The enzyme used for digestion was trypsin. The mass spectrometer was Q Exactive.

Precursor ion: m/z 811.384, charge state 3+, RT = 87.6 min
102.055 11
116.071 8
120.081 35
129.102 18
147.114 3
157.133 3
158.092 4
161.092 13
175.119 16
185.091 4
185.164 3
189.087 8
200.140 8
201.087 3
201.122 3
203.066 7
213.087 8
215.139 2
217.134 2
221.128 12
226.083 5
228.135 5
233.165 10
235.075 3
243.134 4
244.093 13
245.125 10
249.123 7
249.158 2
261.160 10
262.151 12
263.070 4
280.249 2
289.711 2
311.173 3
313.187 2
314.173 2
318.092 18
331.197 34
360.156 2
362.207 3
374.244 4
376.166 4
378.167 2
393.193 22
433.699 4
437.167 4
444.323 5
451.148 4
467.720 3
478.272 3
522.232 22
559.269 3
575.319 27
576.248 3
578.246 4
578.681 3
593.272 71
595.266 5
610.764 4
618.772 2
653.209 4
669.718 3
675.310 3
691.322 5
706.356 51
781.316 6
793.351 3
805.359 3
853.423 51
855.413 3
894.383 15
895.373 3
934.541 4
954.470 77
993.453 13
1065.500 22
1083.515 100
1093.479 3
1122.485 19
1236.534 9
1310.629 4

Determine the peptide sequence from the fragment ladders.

With a charge of 3+, the precursor at m/z 811.384 amounts to 2431.130 Da as a neutral molecule.

The y ladder begins at 19.018 (water plus a proton) and is read from the C-terminus:
y1 175.119: +156.101 = R
y2 262.151: +87.032 = S
y3 393.193: +131.042 = M
y4 522.232: +129.039 = E
y5 593.272: +71.040 = A
y6 706.356: +113.084 = L/I
y7 853.423: +147.067 = F
y8 954.470: +101.047 = T
y9 1083.515: +129.045 = E
y11 1310.629: +227.114 = a gap (could be L/I + N, or Q + V, in either order)
Interval from the last y ion to the full peptide (MH+): 1121.51 = residues not identified by this step

From the N-terminus, the b series, with one proton (1.007) as its origin:
b2 189.087: +188.080 = a gap (could be G + M, or S + T, in either order)
b4 451.148: +262.061 = a gap (could be D + M(+15.99), or M + M, in either order)
b6 653.209: +202.061 = a gap (could be A + M, or D + S, in either order)
b8 894.383: +241.174 = a gap (could be K + L/I, in either order)
b9 993.453: +99.070 = V
b10 1122.485: +129.032 = E
b11 1236.534: +114.049 = N

Between the cleavages of b 1236.534 and y 1083.515, by the precursor mass: 113.10 = L/I

These singly charged ions give only part of the sequence: <gap 188.080><gap 262.061><gap 202.061><gap 241.174>VENLETFLAEMSR. L = Leu or Ile.

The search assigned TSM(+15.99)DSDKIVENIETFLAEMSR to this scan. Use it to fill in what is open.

Gap 188.080 -> TS (188.080)
Gap 262.061 -> M(+15.99)D (262.062)
Gap 202.061 -> SD (202.059)
Gap 241.174 -> KI (241.179)
Its calculated mass is 2431.125 Da, and the precursor gives 2431.130.

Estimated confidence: 99%
Assigned peaks: 175.12 is y1, 262.15 is y2, 393.19 is y3, 522.23 is y4, 593.27 is y5, 706.36 is y6, 853.42 is y7, 954.47 is y8, 1083.52 is y9, 1310.63 is y11, 189.09 is b2, 451.15 is b4, 653.21 is b6, 894.38 is b8, 993.45 is b9, 1122.49 is b10, 1236.53 is b11, 618.77 is b11++, 675.31 is b12++, 158.09 is y1-NH3, 245.13 is y2-NH3, 376.17 is y3-NH3, 576.25 is y5-NH3, 1065.50 is y9-H2O, 161.09 is a2, 200.14 is internal NI-CO, 201.09 is internal AE, 203.07 is internal DS, 215.14 is internal IE-CO, 221.13 is internal TF-CO, 226.08 is internal EN-H2O, 228.14 is internal NI, 233.17 is internal FL-CO, 235.08 is internal SM(+15.99), 243.13 is internal IE, 244.09 is internal EN, 249.12 is internal TF, 261.16 is internal FL, 263.07 is internal M(+15.99)D, 314.17 is internal LAE, 318.09 is internal DSD, 360.16 is internal ETF-H2O, 362.21 is internal TFL, 378.17 is internal ETF, 102.06 is Imm-E, 120.08 is Imm-F